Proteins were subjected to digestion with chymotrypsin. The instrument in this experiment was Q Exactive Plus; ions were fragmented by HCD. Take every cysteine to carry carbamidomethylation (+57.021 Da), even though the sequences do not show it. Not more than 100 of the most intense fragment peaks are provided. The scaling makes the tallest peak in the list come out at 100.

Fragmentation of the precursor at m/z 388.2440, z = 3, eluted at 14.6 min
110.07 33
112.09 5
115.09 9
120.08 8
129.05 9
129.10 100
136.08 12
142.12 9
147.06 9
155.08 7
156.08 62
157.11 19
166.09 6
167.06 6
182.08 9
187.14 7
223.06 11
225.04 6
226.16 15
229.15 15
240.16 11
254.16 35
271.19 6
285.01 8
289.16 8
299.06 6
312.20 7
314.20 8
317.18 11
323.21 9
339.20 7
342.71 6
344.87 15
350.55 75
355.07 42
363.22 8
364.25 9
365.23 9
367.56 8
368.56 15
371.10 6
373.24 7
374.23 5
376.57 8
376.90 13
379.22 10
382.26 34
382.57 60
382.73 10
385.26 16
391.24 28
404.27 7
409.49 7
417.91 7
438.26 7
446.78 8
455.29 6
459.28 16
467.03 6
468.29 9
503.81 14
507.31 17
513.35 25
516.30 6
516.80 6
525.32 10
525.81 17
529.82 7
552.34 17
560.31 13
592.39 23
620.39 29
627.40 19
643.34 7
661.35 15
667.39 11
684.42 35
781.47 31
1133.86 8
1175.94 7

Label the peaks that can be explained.
229.15,y2 +PL
385.26,y3 +R
513.35,y4 +K
627.40,y5 +N
314.20,y5^2
684.42,y6 +G
342.71,y6^2
781.47,y7 +P
391.24,y7^2
455.29,y8^2 +K
503.81,y9^2 +P
254.16,b2 +RP
382.26,b3 +K
240.16,b4^2 +P
667.39,y6-NH3
382.73,y7-NH3^2
446.78,y8-NH3^2
364.25,b3-H2O
365.23,b3-NH3
317.18,b6-NH3^2
459.28,b8-NH3^2
507.31,b9-H2O^2
382.57,p-NH3^3
323.21,int PKP
112.09,imm. R-NH3

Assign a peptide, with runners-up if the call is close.
RPKPGNKRPL (secure)

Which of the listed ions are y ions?
y2, y3, y4, y5, y6, y7, y8 and y9.

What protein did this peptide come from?
RNA-binding Raly-like protein (RALYL, Q86SE5), residues 97 to 106.

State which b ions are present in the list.
b2, b3 and b4.

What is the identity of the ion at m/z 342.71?
m/z 342.71 is labelled y6^2, which refers to the last 6 residues (GNKRPL), charge 2+.